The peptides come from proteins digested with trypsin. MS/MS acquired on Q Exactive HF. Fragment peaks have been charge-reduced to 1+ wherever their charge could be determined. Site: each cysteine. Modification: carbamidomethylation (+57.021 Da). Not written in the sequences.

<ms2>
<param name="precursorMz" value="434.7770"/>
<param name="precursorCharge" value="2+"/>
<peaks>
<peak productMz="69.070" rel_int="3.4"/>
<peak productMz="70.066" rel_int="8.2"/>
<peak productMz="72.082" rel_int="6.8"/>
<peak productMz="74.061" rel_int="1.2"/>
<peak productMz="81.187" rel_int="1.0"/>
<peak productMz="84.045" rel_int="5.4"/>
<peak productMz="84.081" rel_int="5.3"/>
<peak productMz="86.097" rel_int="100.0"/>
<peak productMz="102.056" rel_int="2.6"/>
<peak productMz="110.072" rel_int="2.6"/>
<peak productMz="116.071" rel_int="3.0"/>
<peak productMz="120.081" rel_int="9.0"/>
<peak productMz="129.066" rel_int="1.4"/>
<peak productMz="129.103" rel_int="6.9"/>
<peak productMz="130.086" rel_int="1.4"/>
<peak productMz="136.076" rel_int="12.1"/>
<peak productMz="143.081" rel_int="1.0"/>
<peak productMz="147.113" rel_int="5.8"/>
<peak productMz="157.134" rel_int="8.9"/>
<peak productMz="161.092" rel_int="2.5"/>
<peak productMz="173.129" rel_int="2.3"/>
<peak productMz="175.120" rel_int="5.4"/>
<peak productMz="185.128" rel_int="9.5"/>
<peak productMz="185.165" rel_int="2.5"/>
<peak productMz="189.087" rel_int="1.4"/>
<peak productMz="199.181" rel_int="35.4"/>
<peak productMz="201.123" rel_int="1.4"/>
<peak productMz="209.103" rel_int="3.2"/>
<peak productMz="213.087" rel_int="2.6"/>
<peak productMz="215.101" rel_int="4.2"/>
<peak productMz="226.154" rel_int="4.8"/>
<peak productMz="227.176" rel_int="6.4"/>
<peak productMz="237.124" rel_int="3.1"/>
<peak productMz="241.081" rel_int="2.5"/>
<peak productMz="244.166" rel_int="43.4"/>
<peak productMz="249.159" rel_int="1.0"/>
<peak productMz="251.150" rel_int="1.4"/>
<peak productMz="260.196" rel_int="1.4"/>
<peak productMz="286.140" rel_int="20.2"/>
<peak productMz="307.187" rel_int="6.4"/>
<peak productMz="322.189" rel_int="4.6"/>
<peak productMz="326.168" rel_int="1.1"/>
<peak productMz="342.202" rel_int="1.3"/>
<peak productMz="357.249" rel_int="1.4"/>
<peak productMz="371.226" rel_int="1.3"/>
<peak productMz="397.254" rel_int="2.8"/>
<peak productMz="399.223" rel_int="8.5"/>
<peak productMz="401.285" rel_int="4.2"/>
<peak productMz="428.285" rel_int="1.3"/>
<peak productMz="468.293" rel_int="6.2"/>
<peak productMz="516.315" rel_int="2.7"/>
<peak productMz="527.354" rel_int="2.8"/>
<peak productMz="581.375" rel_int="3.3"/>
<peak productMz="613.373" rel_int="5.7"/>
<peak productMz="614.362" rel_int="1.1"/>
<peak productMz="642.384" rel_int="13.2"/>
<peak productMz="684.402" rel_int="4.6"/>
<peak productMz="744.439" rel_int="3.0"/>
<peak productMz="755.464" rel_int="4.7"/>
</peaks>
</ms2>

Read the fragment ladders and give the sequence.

The precursor's neutral mass is 867.539 Da, given m/z 434.7770 and charge 2+.

In the y series, reading runs from the C-terminus and begins at water plus a proton (19.018):
y1 147.113: +128.095 = K
y2 244.166: +97.053 = P
y3 357.249: +113.083 = L/I
y4 428.285: +71.036 = A
y5 527.354: +99.069 = V
y6 642.384: +115.030 = D
y7 755.464: +113.080 = L/I
Beyond the last y ion, up to the whole peptide (MH+): 113.08 = L/I

Take a proton (1.007) as the start and read the b series from the N-terminus:
b2 227.176: +226.169 = a gap consistent with L/I + L/I
b3 342.202: +115.026 = D

The peptide in the match is IIDVAIPK, at 867.543 Da by calculation. Caveat: nothing in these steps tells L from I.

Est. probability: 0.99
Assignments: 70.066: P immonium | 72.082: V immonium | 84.081: K-NH3 immonium | 86.097: L/I immonium | 129.103: y1-H2O | 130.086: y1-NH3 | 147.113: y1 | 157.134: AI-CO internal | 185.128: AI internal | 199.181: a2 | 215.101: DV internal | 226.154: y2-H2O | 227.176: b2 | 244.166: y2 | 286.140: DVA internal | 342.202: b3 | 357.249: y3 | 399.223: IDVA internal | 428.285: y4 | 527.354: y5 | 642.384: y6 | 755.464: y7